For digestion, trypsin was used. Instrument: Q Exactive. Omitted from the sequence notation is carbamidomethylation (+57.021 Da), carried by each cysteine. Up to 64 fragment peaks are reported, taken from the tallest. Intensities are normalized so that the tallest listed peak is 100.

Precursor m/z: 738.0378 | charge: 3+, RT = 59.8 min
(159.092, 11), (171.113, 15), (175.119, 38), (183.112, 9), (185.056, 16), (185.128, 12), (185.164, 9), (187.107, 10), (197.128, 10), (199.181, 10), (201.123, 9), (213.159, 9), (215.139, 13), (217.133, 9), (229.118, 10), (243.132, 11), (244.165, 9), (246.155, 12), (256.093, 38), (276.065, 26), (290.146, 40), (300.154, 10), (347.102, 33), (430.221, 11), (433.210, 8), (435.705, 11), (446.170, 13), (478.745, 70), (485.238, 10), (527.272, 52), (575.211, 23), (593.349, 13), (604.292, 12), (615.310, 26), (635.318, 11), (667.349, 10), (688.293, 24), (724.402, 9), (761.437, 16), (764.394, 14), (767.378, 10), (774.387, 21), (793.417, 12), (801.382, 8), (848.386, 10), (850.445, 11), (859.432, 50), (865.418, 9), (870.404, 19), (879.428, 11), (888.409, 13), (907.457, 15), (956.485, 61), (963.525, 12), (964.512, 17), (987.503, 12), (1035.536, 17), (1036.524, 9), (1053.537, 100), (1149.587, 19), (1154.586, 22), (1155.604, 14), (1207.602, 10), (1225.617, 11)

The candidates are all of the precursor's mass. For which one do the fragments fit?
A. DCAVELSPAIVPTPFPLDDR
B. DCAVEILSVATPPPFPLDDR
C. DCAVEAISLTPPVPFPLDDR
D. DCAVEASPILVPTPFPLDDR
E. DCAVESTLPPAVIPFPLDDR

Result: B, DCAVEILSVATPPPFPLDDR. Match counts for b and y ions: 10 for A, 18 for B, 9 for C, 9 for D and 9 for E.

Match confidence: very strong, 99%
Explained peaks: 171.113 int. AV; 175.119 y1; 183.112 int. LS-H2O; 187.107 int. SV; 201.123 int. LS; 215.139 int. EI-CO; 229.118 int. VE; 243.132 int. EI; 276.065 b2; 290.146 y2; 300.154 int. AVE; 347.102 b3; 430.221 y7++; 446.170 b4; 478.745 y8++; 527.272 y9++; 575.211 b5; 615.310 y5; 667.349 int. PPFPLD; 688.293 b6; 801.382 b7; 859.432 y7; 870.404 b8-H2O; 888.409 b8; 956.485 y8; 1035.536 y9-H2O; 1053.537 y9; 1154.586 y10; 1207.602 y11-H2O; 1225.617 y11